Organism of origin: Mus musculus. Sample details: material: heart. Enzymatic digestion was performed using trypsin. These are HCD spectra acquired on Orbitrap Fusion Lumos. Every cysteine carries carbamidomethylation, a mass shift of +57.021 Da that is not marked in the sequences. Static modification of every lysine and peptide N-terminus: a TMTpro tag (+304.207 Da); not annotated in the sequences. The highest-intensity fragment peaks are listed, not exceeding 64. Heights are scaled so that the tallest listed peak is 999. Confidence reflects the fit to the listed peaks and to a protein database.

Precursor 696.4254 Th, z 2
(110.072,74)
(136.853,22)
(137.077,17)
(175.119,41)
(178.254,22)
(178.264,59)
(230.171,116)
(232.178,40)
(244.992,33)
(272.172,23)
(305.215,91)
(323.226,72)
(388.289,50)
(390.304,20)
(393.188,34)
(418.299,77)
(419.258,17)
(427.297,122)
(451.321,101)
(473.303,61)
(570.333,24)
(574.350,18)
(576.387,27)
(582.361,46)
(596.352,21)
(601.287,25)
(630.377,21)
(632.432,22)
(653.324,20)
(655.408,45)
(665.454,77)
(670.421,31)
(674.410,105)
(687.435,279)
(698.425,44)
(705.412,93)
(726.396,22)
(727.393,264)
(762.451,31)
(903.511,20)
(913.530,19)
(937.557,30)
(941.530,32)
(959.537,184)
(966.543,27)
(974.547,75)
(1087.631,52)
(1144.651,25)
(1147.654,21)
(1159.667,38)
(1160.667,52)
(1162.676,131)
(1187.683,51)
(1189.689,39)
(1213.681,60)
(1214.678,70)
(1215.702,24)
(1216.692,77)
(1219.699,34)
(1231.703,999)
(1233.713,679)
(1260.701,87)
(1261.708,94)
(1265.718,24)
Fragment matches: y1 = 451.321, y3 = 665.454, y5 = 903.511, y6 = 974.547, b1 = 418.299, b4 = 727.393, b6 = 941.530, a1 = 390.304, a6 = 913.530, tag ion = 305.215
Top candidate: LATDLTK plus a sodium ion in place of a proton (+21.982 Da), site not determined - 40%; or other - 60%